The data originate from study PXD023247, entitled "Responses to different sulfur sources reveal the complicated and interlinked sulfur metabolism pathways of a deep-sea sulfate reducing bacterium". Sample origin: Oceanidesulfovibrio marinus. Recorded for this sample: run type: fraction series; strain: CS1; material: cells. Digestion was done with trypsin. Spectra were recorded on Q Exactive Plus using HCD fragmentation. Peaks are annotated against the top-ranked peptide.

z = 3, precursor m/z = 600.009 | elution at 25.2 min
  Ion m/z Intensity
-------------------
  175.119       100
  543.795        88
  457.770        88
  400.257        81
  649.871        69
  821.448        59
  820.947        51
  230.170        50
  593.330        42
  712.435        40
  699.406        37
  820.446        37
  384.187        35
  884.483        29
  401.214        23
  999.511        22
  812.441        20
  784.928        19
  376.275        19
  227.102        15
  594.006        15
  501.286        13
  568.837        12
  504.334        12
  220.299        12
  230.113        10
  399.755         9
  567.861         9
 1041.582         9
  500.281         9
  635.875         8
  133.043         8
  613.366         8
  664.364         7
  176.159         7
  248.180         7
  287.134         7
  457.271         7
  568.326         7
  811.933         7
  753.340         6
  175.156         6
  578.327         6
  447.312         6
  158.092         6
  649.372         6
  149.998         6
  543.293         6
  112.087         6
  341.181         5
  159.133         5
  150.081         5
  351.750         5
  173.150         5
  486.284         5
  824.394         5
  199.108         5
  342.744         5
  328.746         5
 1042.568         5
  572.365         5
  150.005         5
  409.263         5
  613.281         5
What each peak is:
ion	m/z
y_1	175.119
y_3	401.214
y_4	500.281
y_5	613.366
y_6	712.435
y_8	884.483
y_9	999.511
b_2^2	342.744
b_3^2	400.257
b_4^2	457.770
b_5^2	486.284
b_6^2	543.795
b_7^2	593.330
b_8^2	649.871
b_9^2	699.406
y_1-NH3	158.092
y_2-NH3	287.134
y_3-NH3	384.187
prec-H2O^3	594.006
internal PE-CO	199.108
internal PE	227.102
R-NH3 immonium	112.087
tag ion	230.170
Putative IDs:
1. [+229.1629]-PK[+229.1629]DDGDVLVPER	almost certain
Molecular formula: C73[13C]8H134N18[15N]2O25
Calculated monoisotopic mass: 1797.0038 Da
Intensity explained: 63%
Cleavages seen: 9 of 11
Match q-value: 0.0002
Protein's organism: Oceanidesulfovibrio marinus
Neutral mass: 1797.005 Da
Residues whose order the peaks leave open: P1-K2, P10-E11